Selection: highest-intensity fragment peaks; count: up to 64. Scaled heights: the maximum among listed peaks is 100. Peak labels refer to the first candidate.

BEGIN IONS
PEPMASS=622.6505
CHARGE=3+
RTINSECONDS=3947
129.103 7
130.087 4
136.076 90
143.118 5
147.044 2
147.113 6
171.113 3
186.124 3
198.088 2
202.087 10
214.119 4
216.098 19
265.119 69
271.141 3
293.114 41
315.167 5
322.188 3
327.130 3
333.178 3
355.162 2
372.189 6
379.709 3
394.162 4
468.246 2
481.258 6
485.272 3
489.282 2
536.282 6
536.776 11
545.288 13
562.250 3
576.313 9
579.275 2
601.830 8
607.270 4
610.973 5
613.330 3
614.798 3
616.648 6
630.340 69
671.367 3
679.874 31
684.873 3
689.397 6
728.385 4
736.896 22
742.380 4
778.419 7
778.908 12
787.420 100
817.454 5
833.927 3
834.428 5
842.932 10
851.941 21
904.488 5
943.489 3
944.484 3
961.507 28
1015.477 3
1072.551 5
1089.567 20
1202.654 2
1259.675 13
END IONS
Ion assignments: y1 = 147.113; y3 = 333.178; y4 = 489.282; y5 = 576.313; y6 = 689.397; y7 = 817.454; y8 = 904.488; y9 = 961.507; y9++ = 481.258; y10 = 1089.567; y10++ = 545.288; y11 = 1202.654; y11++ = 601.830; y12 = 1259.675; y12++ = 630.340; y13++ = 679.874; y14++ = 736.896; y15++ = 787.420; y16++ = 851.941; b2 = 293.114; b3 = 394.162; b5 = 607.270; y1-H2O = 129.103; y1-NH3 = 130.087; y3-H2O = 315.167; y9-H2O = 943.489; y9-NH3 = 944.484; y10-NH3 = 1072.551; y10-H2O++ = 536.282; y10-NH3++ = 536.776; y13-NH3++ = 671.367; y14-NH3++ = 728.385; y15-H2O++ = 778.419; y15-NH3++ = 778.908; y16-H2O++ = 842.932; a2 = 265.119; a5 = 579.275; parent-H2O+++ = 616.648; internal-GI-CO = 143.118; internal-GI = 171.113; internal-NV-CO = 186.124; internal-TN-H2O = 198.088; internal-NV = 214.119; internal-TN = 216.098; internal-NVG = 271.141; internal-TNVG = 372.189; immonium Y = 136.076
Proposed sequence: YETNVGIQGSQLSRGEK (99%)
Formula: C78H128N24O29; Share of listed intensity explained: 92%; Cleavages seen: 15 of 16; From protein: Bile salt export pump (Abcb11, Q9QY30); Species: Mus musculus; Observed mass: 1864.930 Da; Stretches of unproven order: G15-E16

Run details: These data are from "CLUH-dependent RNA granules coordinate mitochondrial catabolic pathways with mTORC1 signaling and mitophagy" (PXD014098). Sample species: Mus musculus. Proteins extracted in 4% SDS, acetone precipitated, reduced/alkylated, LysC/trypsin digested, SDB-RPS StageTip desalted; Easy nLC 1000 with 50 cm C18 column, 240 min gradient, Q Exactive Plus DDA top10 HCD; MaxQuant LFQ. The sample: material: primary hepatocytes; genotype: liver-specific Cluh knockout. The proteins had been digested by trypsin. For these spectra the fragmentation method was HCD.